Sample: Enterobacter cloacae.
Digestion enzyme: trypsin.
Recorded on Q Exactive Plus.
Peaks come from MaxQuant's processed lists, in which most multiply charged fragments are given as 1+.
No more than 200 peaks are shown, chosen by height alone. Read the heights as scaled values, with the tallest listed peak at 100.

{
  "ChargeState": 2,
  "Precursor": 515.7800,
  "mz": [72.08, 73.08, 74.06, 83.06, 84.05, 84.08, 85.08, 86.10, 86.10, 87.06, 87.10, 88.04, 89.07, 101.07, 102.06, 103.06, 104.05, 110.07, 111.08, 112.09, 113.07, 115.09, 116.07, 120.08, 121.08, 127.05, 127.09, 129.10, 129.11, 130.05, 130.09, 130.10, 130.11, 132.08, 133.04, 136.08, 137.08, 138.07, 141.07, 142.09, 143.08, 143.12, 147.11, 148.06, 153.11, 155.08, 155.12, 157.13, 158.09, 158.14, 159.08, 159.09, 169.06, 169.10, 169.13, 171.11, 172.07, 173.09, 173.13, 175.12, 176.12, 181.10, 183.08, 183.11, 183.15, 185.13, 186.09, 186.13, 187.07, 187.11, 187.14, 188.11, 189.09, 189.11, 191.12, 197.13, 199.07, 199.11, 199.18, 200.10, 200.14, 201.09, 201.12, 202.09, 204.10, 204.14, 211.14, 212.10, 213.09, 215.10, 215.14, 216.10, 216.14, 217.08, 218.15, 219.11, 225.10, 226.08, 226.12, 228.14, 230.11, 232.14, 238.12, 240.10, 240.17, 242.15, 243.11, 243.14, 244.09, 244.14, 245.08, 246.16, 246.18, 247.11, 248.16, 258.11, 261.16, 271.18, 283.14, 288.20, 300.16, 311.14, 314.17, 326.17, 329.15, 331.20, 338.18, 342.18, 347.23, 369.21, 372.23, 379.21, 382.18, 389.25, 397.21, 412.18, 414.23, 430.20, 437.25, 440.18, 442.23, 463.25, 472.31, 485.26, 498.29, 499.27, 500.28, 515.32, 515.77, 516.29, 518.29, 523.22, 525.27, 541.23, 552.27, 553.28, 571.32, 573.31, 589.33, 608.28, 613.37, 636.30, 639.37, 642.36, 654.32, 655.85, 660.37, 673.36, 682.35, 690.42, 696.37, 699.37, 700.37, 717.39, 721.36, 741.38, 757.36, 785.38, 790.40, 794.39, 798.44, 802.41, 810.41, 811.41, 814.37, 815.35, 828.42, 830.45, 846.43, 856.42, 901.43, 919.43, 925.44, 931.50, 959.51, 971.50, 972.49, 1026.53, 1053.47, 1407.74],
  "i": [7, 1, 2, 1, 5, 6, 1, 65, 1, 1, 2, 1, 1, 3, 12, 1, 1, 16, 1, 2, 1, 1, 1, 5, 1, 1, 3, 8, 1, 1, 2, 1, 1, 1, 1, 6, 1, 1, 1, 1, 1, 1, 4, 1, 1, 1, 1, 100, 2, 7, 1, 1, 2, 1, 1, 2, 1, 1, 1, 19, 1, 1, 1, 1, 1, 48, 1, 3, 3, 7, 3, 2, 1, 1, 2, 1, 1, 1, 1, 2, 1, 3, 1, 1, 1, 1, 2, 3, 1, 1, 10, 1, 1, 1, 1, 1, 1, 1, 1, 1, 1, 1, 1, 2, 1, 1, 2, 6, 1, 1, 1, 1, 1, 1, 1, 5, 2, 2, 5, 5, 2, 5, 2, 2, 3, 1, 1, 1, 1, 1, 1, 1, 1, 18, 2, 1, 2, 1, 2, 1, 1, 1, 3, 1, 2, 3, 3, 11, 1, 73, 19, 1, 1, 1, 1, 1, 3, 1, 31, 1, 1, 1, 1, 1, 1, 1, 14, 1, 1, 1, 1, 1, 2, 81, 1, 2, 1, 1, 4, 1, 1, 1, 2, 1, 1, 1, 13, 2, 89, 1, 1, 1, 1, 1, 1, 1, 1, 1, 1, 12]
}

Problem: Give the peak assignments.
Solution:
175.12	y1 +R
288.20	y2 +I
389.25	y3 +T
518.29	y4 +E
589.33	y5 +A
660.37	y6 +A
717.39	y7 +G
846.43	y8 +E
959.51	y9 +L
185.13	b2 +AL
314.17	b3 +E
442.23	b5 +GA
158.09	y1-NH3
271.18	y2-NH3
500.28	y4-H2O
571.32	y5-H2O
642.36	y6-H2O
700.37	y7-NH3
828.42	y8-H2O
157.13	a2
414.23	a5
115.09	internal-AA-CO
143.08	internal-AA
159.08	internal-EG-CO
169.06	internal-EG-H2O
173.09	internal-AE-CO
183.08	internal-AE-H2O
187.07	internal-EG
187.14	internal-TI-CO
197.13	internal-TI-H2O
200.10	internal-GAA
201.09	internal-AE
215.14	internal-TI
240.10	internal-EGA-H2O
243.14	internal-LE
258.11	internal-EGA
300.16	internal-LEG
329.15	internal-EGAA
74.06	immonium T
84.05	immonium E-H2O
86.10	immonium L/I
102.06	immonium E
112.09	immonium R-NH3
129.11	immonium R
87.10	immonium L/I iso1
103.06	immonium E iso1
158.14	a2 iso1
176.12	y1 iso1
186.13	b2 iso1
202.09	internal-AE iso1
216.14	internal-TI iso1
244.14	internal-LE iso1

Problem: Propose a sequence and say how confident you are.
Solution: ALEGAAETIR (0.99)

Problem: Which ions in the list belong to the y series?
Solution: y1, y2, y3, y4, y5, y6, y7, y8 and y9.

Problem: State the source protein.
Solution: FkbM family methyltransferase (HWQ14_13505, A0A7H8UFA6), residues 307 to 316.